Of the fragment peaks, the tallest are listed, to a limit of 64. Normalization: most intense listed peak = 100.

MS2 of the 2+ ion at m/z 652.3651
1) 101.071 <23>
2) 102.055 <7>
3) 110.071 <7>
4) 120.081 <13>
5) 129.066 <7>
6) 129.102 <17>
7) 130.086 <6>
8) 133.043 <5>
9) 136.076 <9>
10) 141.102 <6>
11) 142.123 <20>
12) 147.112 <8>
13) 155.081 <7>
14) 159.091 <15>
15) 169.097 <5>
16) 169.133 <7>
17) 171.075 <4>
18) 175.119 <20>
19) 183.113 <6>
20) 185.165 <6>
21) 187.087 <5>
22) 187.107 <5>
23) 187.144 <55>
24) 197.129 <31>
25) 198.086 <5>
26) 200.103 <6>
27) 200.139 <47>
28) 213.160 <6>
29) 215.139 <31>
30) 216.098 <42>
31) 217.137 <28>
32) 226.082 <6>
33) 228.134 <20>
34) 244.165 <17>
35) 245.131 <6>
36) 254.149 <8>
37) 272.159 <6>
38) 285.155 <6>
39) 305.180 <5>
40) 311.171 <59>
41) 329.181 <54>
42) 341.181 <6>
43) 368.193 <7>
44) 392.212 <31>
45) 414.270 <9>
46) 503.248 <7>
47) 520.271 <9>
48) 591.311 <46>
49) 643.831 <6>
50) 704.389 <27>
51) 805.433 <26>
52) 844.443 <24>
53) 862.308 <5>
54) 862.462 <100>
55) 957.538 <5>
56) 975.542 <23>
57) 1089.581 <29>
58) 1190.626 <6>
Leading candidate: ITNLGTIAQSGTK
Probability correct: 99%
Elemental formula: C55H98N16O20; Precursor mass error: +1.0 ppm; Precursor neutral mass: 1302.716 Da; Residues whose order the peaks leave open: G11-T12
Peak assignments: {"101.071": "imm(Q)", "129.102": "y1-H2O", "130.086": "y1-NH3", "147.112": "y1", "187.144": "a2", "197.129": "b2-H2O", "198.086": "int TN-H2O", "200.103": "int AQ", "200.139": "int NL-CO", "215.139": "b2", "216.098": "int TN", "228.134": "int NL", "254.149": "int LGT-H2O", "272.159": "int LGT", "285.155": "int NLG", "305.180": "y3", "311.171": "b3-H2O", "329.181": "b3", "392.212": "y4", "503.248": "y5-NH3", "520.271": "y5", "591.311": "y6", "704.389": "y7", "805.433": "y8", "844.443": "y9-H2O", "862.462": "y9", "957.538": "y10-H2O", "975.542": "y10", "1089.581": "y11", "1190.626": "y12"}

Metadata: Source organism: Phaeocystis antarctica. Tryptic digests of culture proteins; trap and C18 reverse-phase nano-LC (140 min gradient) on a Q Exactive Orbitrap, data-dependent top-10 MS2, label-free. Protease: trypsin. The measurements were made on Q Exactive.